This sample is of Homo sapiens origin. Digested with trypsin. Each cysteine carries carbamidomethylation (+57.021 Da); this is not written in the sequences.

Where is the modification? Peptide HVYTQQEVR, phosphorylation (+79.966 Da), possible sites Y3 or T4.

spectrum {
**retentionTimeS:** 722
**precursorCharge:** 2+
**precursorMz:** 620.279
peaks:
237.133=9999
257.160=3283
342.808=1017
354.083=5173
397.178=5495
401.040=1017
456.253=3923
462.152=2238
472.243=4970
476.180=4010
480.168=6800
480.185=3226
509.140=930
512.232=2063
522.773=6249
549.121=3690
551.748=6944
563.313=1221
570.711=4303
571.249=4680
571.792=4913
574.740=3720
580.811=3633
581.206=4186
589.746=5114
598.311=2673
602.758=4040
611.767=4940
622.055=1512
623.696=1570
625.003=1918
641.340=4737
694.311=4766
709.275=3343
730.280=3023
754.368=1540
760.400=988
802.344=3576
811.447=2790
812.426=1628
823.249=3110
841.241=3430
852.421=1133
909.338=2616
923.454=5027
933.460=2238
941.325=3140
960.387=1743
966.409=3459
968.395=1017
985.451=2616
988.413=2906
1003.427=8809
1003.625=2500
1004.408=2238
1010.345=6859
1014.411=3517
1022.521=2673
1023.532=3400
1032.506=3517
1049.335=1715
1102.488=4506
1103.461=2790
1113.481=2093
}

The answer is Y3, corresponding to HVY[Phospho]TQQEVR. The assignment to Y3 agrees with b3 at 480.168 and y6 at 760.400, while the assignment to T4 does not.

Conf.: 0.99
Fragment assignments: {"760.40": "y6", "1003.43": "y7", "1102.49": "y8", "551.75": "y8++", "237.13": "b2", "480.17": "b3", "581.21": "b4", "709.28": "b5", "257.16": "y2-NH3", "641.34": "y5-H2O", "462.15": "b3-H2O", "611.77": "precursor-NH3++"}